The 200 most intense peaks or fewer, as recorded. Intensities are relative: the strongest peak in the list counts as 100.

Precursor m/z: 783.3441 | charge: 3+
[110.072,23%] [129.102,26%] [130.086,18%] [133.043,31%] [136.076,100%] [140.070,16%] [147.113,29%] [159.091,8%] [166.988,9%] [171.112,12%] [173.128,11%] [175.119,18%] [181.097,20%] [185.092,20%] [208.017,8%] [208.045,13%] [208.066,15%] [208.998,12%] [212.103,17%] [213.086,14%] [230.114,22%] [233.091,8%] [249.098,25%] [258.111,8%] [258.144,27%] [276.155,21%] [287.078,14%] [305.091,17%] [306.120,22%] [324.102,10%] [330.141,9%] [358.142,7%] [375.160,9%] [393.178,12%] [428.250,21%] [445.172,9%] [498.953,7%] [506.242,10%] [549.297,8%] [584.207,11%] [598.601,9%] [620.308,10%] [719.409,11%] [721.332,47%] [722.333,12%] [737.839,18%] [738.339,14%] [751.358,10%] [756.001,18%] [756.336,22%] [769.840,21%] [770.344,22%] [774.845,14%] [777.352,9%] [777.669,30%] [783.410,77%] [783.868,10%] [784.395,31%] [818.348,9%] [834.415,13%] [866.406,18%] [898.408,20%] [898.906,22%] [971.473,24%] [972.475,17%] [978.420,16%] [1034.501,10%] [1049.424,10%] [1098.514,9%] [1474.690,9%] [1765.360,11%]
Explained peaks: 147.113 y1, 276.155 y2, 506.242 y4, 721.332 y6, 834.415 y7, 971.473 y8, 769.840 y13++, 898.408 y16++, 978.420 y17++, 230.114 b2, 393.178 b3, 129.102 y1-H2O, 130.086 y1-NH3, 258.144 y2-H2O, 737.839 y13-CH4SO++, 866.406 y16-CH4SO++, 212.103 b2-H2O, 213.086 b2-NH3, 375.160 b3-H2O, 1049.424 b10-H2O, 777.669 parent-NH3+++, 171.112 int(IG), 287.078 int(C[Carbamidomethyl]GS-H2O), 305.091 int(C[Carbamidomethyl]GS), 324.102 int(YC[Carbamidomethyl]), 110.072 imm H, 133.043 imm C(cam), 136.076 imm Y, 722.333 y6 M+1, 738.339 y13-CH4SO++ M+1, 770.344 y13++ M+1, 898.906 y16++ M+1, 972.475 y8 M+1
Hits:
* QTYC[Carbamidomethyl]GSIGAEYM[Oxidation]HITNTEEK - 99%
Modifications: carbamidomethylation on C4 and oxidation on M12
Monoisotopic mass: 2347.0097 Da
Explained intensity: 56%
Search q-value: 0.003
Order taken from the database: Q1-T2, G5-I7, G8-M12, T15-N16, T17-E18

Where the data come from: Proteins were cut into peptides with trypsin. The instrument was Q Exactive, and the fragmentation method was HCD.